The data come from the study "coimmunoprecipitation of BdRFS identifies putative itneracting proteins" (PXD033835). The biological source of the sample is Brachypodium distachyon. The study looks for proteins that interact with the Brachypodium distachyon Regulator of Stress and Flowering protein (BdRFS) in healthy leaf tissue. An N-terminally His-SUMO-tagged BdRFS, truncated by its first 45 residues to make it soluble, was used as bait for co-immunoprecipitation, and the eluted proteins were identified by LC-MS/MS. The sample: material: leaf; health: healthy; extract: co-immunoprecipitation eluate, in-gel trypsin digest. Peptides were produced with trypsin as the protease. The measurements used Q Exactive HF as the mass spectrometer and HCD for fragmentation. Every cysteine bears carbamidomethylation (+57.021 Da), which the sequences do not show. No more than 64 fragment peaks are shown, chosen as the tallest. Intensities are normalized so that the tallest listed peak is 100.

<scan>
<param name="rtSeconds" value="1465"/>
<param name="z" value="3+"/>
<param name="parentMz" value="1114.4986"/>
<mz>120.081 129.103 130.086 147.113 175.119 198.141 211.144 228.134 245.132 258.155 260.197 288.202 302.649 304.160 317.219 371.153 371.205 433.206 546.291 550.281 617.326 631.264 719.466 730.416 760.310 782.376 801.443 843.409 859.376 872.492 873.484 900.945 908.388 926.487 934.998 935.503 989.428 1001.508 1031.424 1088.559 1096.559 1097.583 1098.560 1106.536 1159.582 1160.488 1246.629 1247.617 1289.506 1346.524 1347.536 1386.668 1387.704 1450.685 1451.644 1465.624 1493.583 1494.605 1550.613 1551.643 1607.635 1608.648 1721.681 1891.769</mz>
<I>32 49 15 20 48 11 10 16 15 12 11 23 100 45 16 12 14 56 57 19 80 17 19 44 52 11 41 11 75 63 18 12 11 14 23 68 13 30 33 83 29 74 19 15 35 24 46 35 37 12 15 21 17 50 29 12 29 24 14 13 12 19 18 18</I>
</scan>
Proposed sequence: TRDEEEVGDEEGFGGGGGLGM(ox)SASEAALALEER - firm
Modified residues: oxidation on M21; Formula: C135H213N39O58S; Precursor mass error: +3.1 ppm; Bond coverage: 26 of 32; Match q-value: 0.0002; Source protein: 30S ribosomal protein S6 alpha, chloroplastic (LOC100828463, I1GKZ6); Protein positions: 61-93; Protein's organism: Brachypodium distachyon; Precursor neutral mass: 3340.474 Da; Order not fixed by the main ion series: T1-R2, D3-E5, G8-D9, G20-M21
Fragment annotation:
ion	m/z
y1	175.119
y2	304.160
y3	433.206
y4	546.291
y5	617.326
y6	730.416
y7	801.443
y8	872.492
y9	1001.508
y10	1088.559
y11	1159.582
y12	1246.629
y14	1450.685
y15++	782.376
b2	258.155
b5	631.264
b6	760.310
b7	859.376
b9	1031.424
b10	1160.488
b11	1289.506
b12	1346.524
b13	1493.583
b14	1550.613
b15	1607.635
b17	1721.681
b19	1891.769
int. GGL	228.134
F immonium	120.081
b12 isotope	1347.536
b15 isotope	1608.648